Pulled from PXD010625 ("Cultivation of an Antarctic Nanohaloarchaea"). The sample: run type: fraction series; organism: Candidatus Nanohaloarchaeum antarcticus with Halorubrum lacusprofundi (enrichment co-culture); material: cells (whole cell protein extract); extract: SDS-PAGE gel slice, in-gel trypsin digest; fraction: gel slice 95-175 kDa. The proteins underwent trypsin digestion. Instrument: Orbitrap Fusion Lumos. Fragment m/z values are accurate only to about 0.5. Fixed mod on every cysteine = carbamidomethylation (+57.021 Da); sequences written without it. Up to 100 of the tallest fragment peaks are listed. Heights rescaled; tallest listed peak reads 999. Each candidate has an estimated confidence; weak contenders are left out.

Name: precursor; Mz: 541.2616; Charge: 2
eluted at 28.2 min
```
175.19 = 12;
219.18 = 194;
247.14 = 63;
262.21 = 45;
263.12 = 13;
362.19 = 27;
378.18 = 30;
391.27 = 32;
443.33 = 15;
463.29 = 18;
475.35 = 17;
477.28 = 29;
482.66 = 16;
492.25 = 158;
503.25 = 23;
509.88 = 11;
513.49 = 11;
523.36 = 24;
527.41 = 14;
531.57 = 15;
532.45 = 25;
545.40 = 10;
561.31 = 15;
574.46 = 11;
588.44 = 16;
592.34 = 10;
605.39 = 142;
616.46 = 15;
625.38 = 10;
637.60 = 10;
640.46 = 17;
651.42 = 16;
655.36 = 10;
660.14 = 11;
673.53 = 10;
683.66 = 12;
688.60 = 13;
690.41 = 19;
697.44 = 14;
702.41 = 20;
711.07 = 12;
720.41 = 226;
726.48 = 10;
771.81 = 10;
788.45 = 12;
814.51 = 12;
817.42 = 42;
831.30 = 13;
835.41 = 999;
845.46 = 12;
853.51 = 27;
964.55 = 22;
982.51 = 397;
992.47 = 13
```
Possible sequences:
1. VFDDLTESR - 0.99
Modified residues: none
Molecular formula: C46H72N12O18
Residues the ladder does not order: S8-R9
Peak identities: y2 = 262.21, y3 = 391.27, y4 = 492.25, y5 = 605.39, y6 = 720.41, y7 = 835.41, y8 = 982.51, b2 = 247.14, b3 = 362.19, b4 = 477.28, y6-H2O = 702.41, y7-H2O = 817.42, y8-H2O = 964.55, a2 = 219.18, prec-H2O^2+ = 532.45